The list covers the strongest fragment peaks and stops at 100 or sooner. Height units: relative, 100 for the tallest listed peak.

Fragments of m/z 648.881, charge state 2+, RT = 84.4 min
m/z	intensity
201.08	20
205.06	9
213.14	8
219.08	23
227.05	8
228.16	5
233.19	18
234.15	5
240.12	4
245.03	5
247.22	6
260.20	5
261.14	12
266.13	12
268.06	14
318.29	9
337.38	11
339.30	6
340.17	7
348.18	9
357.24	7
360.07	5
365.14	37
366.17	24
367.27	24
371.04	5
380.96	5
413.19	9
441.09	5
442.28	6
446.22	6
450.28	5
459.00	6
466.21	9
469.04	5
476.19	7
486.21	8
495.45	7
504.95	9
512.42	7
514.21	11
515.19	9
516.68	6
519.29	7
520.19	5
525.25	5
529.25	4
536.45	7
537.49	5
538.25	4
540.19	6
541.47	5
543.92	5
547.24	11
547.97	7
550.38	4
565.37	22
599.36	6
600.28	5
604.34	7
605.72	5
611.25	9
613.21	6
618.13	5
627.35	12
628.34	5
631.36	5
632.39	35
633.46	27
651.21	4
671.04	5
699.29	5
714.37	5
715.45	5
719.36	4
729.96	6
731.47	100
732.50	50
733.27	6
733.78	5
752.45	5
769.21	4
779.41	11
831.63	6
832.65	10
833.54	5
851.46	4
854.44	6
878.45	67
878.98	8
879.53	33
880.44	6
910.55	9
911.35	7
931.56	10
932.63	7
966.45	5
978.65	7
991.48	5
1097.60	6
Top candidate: TVPPAVPGIVFLS
Probability: 80%
Also possible: none
Assignments:
b2	201.08
y2	219.08
y3-H2O	348.18
y3	366.17
b5	466.21
b6-H2O	547.24
b6	565.37
y7-H2O	714.37
b8	719.36
b10	931.56
b10 iso1	932.63

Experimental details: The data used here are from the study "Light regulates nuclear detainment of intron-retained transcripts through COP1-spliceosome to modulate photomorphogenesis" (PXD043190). Sample from Arabidopsis thaliana. Proteolytic enzyme: trypsin. Data were collected with HCD fragmentation on Orbitrap Fusion. The fragment scans are low resolution (about ±0.5 m/z).